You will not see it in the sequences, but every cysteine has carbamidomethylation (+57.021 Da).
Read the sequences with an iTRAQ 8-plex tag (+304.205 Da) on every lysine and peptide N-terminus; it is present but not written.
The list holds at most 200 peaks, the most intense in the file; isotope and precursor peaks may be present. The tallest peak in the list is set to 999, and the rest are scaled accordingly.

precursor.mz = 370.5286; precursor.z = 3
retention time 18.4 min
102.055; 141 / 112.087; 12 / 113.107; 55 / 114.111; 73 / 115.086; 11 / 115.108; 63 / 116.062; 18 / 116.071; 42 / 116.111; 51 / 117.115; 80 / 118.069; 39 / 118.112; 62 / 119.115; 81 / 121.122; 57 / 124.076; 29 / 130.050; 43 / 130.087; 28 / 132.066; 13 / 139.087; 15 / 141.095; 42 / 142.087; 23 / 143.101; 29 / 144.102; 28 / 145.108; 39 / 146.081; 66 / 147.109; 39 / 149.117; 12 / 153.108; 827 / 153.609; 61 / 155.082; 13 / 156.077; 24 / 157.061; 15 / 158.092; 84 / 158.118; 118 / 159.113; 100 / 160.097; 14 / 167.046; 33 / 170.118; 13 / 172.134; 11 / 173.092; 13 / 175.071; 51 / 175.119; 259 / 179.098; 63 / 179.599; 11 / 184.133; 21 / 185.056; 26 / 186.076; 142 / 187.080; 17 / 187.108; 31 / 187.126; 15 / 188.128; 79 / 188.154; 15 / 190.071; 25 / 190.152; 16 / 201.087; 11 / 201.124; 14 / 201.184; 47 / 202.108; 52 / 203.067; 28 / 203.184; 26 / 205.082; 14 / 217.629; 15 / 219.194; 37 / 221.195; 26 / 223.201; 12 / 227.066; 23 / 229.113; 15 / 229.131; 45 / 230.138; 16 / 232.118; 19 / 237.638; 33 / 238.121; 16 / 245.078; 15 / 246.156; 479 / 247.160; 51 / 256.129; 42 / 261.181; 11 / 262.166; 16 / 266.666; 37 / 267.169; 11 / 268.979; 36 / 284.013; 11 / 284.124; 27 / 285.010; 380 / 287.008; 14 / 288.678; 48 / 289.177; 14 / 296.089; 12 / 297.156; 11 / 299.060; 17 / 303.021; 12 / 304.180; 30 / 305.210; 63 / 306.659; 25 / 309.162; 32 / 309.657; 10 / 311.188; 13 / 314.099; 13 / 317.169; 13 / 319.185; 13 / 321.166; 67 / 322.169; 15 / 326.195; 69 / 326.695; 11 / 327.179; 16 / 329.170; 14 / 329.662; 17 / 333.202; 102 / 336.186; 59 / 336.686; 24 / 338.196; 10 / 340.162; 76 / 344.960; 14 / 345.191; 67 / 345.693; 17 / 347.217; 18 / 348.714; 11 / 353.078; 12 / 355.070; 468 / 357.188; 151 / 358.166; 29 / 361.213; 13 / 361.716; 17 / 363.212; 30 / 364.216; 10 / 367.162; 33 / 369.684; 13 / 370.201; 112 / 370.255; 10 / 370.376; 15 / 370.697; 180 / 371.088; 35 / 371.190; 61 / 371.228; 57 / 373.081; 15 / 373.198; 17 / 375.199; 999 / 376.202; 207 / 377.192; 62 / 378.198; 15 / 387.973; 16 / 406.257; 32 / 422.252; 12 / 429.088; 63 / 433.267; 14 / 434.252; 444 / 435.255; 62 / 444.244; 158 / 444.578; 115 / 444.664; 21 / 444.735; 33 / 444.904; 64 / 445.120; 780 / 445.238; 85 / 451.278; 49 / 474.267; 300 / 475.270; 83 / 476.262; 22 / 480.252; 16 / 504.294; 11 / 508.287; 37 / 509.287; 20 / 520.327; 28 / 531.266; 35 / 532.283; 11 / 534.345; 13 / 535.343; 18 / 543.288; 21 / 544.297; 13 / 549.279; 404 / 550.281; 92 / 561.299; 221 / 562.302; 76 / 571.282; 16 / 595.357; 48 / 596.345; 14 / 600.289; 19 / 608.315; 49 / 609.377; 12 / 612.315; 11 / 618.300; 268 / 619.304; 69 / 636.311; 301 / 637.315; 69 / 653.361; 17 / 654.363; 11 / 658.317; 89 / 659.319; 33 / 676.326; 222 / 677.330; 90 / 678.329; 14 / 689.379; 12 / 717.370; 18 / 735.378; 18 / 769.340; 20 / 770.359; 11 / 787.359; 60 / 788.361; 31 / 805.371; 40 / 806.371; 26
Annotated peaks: y1+ +R at 175.119 | y2+ +A at 246.156 | y3+ +E at 375.199 | y4+ +V at 474.267 | y4++ at 237.638 | y5+ +S at 561.299 | y6+ +D at 676.326 | b1+ +E at 434.252 | b2+ +D at 549.279 | b3+ +S at 636.311 | b4+ +V at 735.378 | y1-NH3+ at 158.092 | y2-NH3+ at 229.131 | y3-H2O+ at 357.188 | y3-H2O++ at 179.098 | y5-H2O+ at 543.288 | y6-H2O+ at 658.317 | y6-H2O++ at 329.662 | b2-H2O+ at 531.266 | b3-H2O+ at 618.300 | b4-H2O+ at 717.370 | a1+ at 406.257 | a3+ at 608.315 | internal SV-CO at 159.113 | internal EA-CO at 173.092 | internal DS-CO at 175.071 | internal DS-H2O at 185.056 | internal SV at 187.108 | internal EA at 201.087 | internal DS at 203.067 | imm. E at 102.055 | imm. R-NH3 at 112.087 | intact tag at 305.210 | reporter at 113.107 | reporter at 114.111 | reporter at 115.108 | reporter at 116.111 | reporter at 117.115 | reporter at 118.112 | reporter at 119.115 | reporter at 121.122 | y3-H2O++ iso1 at 179.599 | y2-NH3+ iso1 at 230.138 | y2+ iso1 at 247.160 | y3+ iso1 at 376.202 | b1+ iso1 at 435.255 | y4+ iso1 at 475.270 | y5-H2O+ iso1 at 544.297 | b2+ iso1 at 550.281 | y5+ iso1 at 562.302 | b3-H2O+ iso1 at 619.304 | b3+ iso1 at 637.315 | y6-H2O+ iso1 at 659.319 | y6+ iso1 at 677.330 | y6+ iso2 at 678.329
Peptide matches:
- EDSVEAR: very high, 99%
Modifications: only the fixed ones; Precursor error: -2.5 ppm; Matched intensity: 48%; Backbone bonds with an ion: 6 of 6; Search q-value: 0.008; From protein: Chromogranin-A (Chga, P10354); Location: 415-421; Precursor neutral mass: 1108.564 Da; Order not shown by the fragments: none

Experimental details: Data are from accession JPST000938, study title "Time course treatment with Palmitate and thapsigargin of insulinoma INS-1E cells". Sampled organism(s): Rattus rattus. Conditions of this sample: material: INS-1E insulinoma cells; strain: INS-1E. Enzyme used for proteolysis: trypsin. Instrument and fragmentation method: LTQ Orbitrap Velos, HCD.